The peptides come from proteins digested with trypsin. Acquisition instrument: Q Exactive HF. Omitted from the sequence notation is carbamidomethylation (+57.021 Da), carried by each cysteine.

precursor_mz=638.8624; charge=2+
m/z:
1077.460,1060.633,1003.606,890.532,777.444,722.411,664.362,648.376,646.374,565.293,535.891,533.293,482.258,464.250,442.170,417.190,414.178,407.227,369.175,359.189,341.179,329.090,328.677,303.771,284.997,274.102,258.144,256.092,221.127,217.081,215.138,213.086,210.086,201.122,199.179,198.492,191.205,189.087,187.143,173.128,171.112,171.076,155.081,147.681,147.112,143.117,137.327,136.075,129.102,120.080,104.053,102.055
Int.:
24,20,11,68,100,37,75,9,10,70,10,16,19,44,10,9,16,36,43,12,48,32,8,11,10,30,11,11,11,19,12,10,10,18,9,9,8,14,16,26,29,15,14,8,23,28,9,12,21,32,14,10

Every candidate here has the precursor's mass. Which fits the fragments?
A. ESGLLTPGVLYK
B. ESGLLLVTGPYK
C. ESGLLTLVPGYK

The answer is B.

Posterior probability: 99%
Fragment annotation: 102.06 = a1, 129.10 = y1-18, 136.08 = Y immonium, 143.12 = GL-28 internal, 147.11 = y1, 155.08 = GP internal, 171.11 = GL internal, 173.13 = VT-28 internal, 189.09 = a2, 201.12 = VT internal, 217.08 = b2, 256.09 = b3-18, 258.14 = SGL internal, 274.10 = b3, 369.18 = b4-18, 407.23 = y3, 464.25 = y4, 482.26 = b5-18, 565.29 = y5, 664.36 = y6, 777.44 = y7, 890.53 = y8, 1003.61 = y9, 1060.63 = y10